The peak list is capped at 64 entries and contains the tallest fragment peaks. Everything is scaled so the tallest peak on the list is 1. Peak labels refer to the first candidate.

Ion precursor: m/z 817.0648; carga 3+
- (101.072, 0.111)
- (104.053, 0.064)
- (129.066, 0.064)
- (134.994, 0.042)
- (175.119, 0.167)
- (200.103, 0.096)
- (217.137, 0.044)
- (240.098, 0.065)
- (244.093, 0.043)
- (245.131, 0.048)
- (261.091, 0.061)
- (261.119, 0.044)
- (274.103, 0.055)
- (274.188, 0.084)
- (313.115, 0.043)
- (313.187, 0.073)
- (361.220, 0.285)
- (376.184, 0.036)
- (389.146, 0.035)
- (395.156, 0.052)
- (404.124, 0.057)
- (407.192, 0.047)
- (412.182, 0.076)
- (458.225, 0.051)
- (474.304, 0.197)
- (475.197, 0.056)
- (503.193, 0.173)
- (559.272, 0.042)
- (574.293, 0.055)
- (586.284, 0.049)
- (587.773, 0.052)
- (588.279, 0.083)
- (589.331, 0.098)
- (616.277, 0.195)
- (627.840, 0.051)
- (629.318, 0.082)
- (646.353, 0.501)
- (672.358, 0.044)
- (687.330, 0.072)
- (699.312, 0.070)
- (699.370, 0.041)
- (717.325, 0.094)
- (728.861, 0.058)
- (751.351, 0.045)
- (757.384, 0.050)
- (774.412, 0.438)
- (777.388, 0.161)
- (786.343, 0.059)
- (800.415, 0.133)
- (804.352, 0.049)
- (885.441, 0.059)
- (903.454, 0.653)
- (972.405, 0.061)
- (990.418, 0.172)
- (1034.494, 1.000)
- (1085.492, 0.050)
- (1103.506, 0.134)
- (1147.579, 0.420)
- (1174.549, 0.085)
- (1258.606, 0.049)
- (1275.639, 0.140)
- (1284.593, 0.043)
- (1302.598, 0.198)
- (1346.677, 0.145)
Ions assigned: 175.119 = y1 +R; 274.188 = y2 +V; 361.220 = y3 +S; 474.304 = y4 +L; 589.331 = y5 +D; 646.353 = y6 +G; 774.412 = y7 +Q; 903.454 = y8 +E; 1034.494 = y9 +M; 1147.579 = y10 +I; 574.293 = y10++; 1275.639 = y11 +Q; 1346.677 = y12 +A; 129.066 = b2 +GA; 244.093 = b3 +D; 404.124 = b4 +C[Carbamidomethyl]; 503.193 = b5 +V; 616.277 = b6 +L; 717.325 = b7 +T; 804.352 = b8 +S; 990.418 = b10 +GE; 1103.506 = b11 +I; 1174.549 = b12 +A; 1302.598 = b13 +Q; 757.384 = y7-NH3; 885.441 = y8-H2O; 1258.606 = y11-NH3; 699.312 = b7-H2O; 786.343 = b8-H2O; 972.405 = b10-H2O; 1085.492 = b11-H2O; 1284.593 = b13-H2O; 101.072 = a2; 475.197 = a5; 588.279 = a6; 200.103 = AQ internal; 217.137 = IM-CO internal; 245.131 = IM internal; 261.091 = ME internal; 274.103 = SGE internal; 313.187 = IAQ internal; 104.053 = immonium M
Proposed sequence: GADC[Carbamidomethyl]VLTSGEIAQIMEQGDLSVR
Confidence in the match: 0.99
Other possibilities: none close
Mods: carbamidomethylation on C4; Calculated mass: 2448.1625 Da; Precursor mass error: +4.1 ppm; Matched intensity: 83%; Source protein: Nuclear prelamin A recognition factor (NARF, Q9UHQ1); Residues: 249-271; Neutral mass: 2448.173 Da; Order taken from the database: G1-A2, G9-E10

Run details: Taxonomy: Homo sapiens. Sample details: strain: U2OS; material: cells; method: Q Exactive HF; fraction: F3. Cleaved with trypsin. The data were collected using HCD fragmentation.